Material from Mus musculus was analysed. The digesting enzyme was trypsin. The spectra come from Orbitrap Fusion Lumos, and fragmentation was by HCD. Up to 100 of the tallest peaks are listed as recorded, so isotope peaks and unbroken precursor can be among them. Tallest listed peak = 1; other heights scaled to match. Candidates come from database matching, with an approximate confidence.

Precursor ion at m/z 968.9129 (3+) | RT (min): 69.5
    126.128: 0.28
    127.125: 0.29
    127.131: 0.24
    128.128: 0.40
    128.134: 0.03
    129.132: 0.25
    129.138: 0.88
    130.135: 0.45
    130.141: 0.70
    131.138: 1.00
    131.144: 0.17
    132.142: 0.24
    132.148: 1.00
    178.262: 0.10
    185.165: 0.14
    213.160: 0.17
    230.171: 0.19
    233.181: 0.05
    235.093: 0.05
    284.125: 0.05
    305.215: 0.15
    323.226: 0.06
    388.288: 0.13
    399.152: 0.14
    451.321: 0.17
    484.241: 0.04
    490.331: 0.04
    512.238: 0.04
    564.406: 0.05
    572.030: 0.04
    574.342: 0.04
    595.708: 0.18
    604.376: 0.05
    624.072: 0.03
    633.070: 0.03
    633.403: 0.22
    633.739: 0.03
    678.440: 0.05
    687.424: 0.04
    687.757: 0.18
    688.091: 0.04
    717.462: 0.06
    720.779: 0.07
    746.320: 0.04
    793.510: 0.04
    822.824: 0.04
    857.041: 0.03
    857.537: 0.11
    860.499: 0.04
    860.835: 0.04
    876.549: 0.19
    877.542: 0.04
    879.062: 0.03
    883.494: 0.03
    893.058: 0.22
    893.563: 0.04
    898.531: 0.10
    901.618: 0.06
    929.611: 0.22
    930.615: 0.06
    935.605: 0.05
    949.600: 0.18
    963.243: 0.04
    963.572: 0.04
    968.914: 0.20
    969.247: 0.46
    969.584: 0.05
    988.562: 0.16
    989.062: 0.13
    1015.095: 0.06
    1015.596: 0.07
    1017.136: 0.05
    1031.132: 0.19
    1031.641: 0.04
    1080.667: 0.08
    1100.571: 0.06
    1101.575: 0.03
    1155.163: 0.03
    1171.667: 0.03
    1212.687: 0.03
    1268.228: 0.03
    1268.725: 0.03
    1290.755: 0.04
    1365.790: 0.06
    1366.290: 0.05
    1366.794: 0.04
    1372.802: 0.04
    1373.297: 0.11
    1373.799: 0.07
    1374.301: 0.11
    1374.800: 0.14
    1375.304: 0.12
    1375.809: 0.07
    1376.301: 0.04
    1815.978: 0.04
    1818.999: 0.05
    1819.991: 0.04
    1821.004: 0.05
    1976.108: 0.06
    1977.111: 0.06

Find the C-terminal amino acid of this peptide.
That is lysine (K).

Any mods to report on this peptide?
Yes, the peptide is modified: a TMTpro tag on K6 and a TMTpro tag on K20.

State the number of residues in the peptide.
20 residues long.

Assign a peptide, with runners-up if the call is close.
1) LVINGK[TMTpro]PITIFQERDPTNIK[TMTpro] (firm)

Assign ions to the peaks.
132.148 is reporter | 131.138 is reporter | 129.138 is reporter | 130.141 is reporter | 969.247 is prec+++ isotope | 130.135 is reporter | 128.128 is reporter | 127.125 is reporter | 126.128 is reporter | 129.132 is reporter | 127.131 is reporter | 132.142 is reporter | 929.611 is b6 | 968.914 is prec+++ | 876.549 is y5 | 131.144 is reporter | 451.321 is y1 | 213.160 is b2 | 988.562 is y14++ | 305.215 is tag ion | 185.165 is a2 | 989.062 is y14++ isotope | 1015.596 is b15++ isotope | 901.618 is a6 | 1976.108 is y14 | 1977.111 is y14 isotope | 930.615 is b6 isotope | 717.462 is INGK[TMTpro] internal | 1015.095 is b15++ | 604.376 is NGK[TMTpro] internal | 564.406 is y2 | 969.584 is prec+++ 2nd isotope | 963.243 is prec-NH3+++ | 860.499 is y17+++ | 860.835 is y17+++ isotope | 963.572 is prec-NH3+++ isotope | 574.342 is y7++ | 883.494 is y12++ | 128.134 is reporter